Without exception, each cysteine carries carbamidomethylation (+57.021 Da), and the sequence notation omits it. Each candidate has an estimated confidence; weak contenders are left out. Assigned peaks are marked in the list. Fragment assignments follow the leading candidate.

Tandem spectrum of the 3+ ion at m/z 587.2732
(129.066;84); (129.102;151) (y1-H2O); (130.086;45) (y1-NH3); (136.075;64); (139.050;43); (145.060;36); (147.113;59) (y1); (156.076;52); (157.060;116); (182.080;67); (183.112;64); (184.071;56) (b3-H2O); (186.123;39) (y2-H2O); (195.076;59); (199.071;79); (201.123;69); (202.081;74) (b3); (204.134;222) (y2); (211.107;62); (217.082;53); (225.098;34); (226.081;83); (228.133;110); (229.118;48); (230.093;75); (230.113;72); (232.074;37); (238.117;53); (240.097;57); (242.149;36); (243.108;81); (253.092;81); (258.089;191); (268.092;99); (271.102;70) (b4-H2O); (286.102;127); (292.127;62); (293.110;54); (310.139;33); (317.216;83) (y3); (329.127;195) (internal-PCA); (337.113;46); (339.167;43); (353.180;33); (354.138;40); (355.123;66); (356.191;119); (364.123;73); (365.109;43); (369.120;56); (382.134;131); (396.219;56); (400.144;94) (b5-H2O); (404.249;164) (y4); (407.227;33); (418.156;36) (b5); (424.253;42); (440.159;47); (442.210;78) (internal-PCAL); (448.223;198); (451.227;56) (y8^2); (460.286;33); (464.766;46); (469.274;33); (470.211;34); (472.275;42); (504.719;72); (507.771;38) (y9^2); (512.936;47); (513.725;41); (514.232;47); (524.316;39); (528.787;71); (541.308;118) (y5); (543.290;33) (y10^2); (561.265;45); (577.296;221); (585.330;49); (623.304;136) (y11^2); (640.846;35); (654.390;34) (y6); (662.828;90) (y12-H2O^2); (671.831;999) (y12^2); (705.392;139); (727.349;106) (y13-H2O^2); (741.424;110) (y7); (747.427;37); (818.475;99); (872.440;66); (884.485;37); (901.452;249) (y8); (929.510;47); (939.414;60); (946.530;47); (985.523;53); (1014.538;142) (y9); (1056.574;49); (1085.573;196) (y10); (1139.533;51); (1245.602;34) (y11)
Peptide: GGSSEPCALCSLHSIGK (almost certain)
Chemical formula: C71H118N22O26S2; Share of listed intensity explained: 44%; Backbone bonds with an ion: 13 of 16; Protein match: Macrophage migration inhibitory factor (MIF, P14174); Residues: 51-67; Neutral mass: 1758.798 Da; Residues the ladder does not order: G1-S3, S4-E5

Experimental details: Species sampled: Homo sapiens. Conditions of this sample: material: glioblastoma cell line cells. The fragments were produced by HCD.